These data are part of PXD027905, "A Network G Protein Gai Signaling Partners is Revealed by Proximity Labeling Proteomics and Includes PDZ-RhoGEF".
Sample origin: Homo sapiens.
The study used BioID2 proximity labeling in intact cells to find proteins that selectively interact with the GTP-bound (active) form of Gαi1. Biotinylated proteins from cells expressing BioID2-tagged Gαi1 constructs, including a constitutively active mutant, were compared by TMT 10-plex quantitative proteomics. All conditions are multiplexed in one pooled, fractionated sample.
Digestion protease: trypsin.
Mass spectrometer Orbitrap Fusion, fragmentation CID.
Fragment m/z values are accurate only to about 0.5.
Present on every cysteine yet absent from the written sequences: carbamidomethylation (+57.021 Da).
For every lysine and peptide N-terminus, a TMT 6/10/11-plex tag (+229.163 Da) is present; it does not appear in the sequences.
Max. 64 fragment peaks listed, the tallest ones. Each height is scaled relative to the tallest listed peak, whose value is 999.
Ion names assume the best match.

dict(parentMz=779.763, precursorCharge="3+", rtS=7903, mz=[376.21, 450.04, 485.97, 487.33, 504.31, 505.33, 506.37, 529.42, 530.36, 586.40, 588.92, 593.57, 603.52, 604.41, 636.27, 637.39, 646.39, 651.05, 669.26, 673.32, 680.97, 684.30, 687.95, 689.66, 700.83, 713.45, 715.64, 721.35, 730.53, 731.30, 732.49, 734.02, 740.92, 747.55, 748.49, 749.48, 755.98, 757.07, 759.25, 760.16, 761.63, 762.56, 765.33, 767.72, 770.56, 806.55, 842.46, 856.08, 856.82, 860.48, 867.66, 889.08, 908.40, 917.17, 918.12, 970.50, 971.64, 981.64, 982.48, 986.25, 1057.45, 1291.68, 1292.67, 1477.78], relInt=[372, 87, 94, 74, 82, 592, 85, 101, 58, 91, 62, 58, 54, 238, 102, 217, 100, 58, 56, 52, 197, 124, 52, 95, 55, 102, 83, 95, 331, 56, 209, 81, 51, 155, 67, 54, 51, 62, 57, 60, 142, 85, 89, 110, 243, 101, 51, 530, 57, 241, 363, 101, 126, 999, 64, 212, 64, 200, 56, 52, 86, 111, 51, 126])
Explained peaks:
* 376.21 = y1
* 505.33 = y2
* 604.41 = y3
* 732.49 = y4
* 860.48 = y5
* 684.30 = y10 2+
* 734.02 = y11 2+
* 970.50 = b7
* 485.97 = b7 2+
* 1057.45 = b8
* 1291.68 = b10
* 646.39 = b10 2+
* 1477.78 = b12
* 867.66 = b14 2+
* 917.17 = b15 2+
* 981.64 = b16 2+
* 487.33 = y2-H2O
* 586.40 = y3-H2O
* 842.46 = y5-H2O
* 637.39 = b10-H2O 2+
* 680.97 = b11-H2O 2+
* 730.53 = b12-H2O 2+
* 529.42 = b8 2+ or a3
* 506.37 = y2 13C
* 971.64 = b7 13C
* 1292.67 = b10 13C
Rank 1: VLDQDAVSSFSVQQVEK
Conf.: almost certain
PTMs: only the fixed ones; Formula: C97[13C]8H171N23[15N]2O34; Calculated monoisotopic mass: 2336.2629 Da; Intensity explained: 61%; Cleavages seen: 9 of 16; Protein: PH and SEC7 domain-containing protein 3 (PSD3, Q9NYI0); Protein's organism: Homo sapiens; Order not shown by the fragments: V1-A6, S9-F10, S11-V12